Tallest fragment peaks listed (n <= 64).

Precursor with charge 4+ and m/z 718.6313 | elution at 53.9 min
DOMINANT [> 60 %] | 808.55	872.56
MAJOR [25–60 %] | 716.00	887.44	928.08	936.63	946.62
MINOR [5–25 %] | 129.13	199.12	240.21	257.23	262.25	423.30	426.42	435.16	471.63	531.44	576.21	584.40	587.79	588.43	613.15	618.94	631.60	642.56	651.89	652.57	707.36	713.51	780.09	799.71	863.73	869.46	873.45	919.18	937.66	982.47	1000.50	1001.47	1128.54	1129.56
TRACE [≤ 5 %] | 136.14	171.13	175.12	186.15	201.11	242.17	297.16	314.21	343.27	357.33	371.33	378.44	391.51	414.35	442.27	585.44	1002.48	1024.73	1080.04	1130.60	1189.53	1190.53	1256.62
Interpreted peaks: 175.12: y1 +R, 262.25: y2 +S, 576.21: y5 +ANE, 423.30: y7++ +LR, 531.44: y9++ +SE, 587.79: y10++ +L, 651.89: y11++ +Q, 716.00: y12++ +Q, 780.09: y13++ +Q, 808.55: y14++ +G, 872.56: y15++ +Q, 936.63: y16++ +Q, 1080.04: y19++ +SSI, 343.27: b3 +KTL, 414.35: b4 +A, 584.40: b6 +GL, 713.51: b7 +E, 357.33: b7++, 887.44: b9 +SS, 1000.50: b10 +I, 1128.54: b11 +Q, 869.46: b9-H2O, 982.47: b10-H2O, 585.44: b6 isotope, 1001.47: b10 isotope, 1129.56: b11 isotope
Matches:
#1 KTLAGLESSIQQGQQQLSELRANESR (0.50)
#2 KTIAGLESSIQQGQQQLSELRANESR (0.50)
Observed mass: 2870.496 Da

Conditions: Proteins were cut into peptides with trypsin. The fragmentation method was HCD, and the measurements were made on Orbitrap Fusion. The fragment scans are low resolution (about ±0.5 m/z).